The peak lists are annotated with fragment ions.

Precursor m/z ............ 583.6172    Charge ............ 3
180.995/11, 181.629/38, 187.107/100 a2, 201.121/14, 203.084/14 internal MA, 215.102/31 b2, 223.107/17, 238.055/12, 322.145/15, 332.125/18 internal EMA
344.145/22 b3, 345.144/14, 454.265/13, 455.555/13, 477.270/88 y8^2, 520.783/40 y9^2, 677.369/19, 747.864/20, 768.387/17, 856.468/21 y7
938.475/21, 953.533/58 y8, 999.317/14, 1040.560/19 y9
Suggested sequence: DVEMAYSPGQHIFVR - strong, 90%
Molecular formula: C78H117N21O23S; Calculated monoisotopic mass: 1747.8352 Da; Error: -3.1 ppm; Backbone bonds with an ion: 5 of 14; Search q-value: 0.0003; Taxon: Saccharomyces cerevisiae; Observed mass: 1747.830 Da; Order not shown by the fragments: D1-V2, M4-Y6, G9-R15

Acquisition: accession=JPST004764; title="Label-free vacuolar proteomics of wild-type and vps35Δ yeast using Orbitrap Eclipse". The sample was taken from Saccharomyces cerevisiae. Experimental condition: strain: BY4741; material: isolated vacuoles; genotype: vps35 deletion; time: stationary phase. The enzyme used for digestion was trypsin. Fragmentation: HCD; instrument: Orbitrap Eclipse.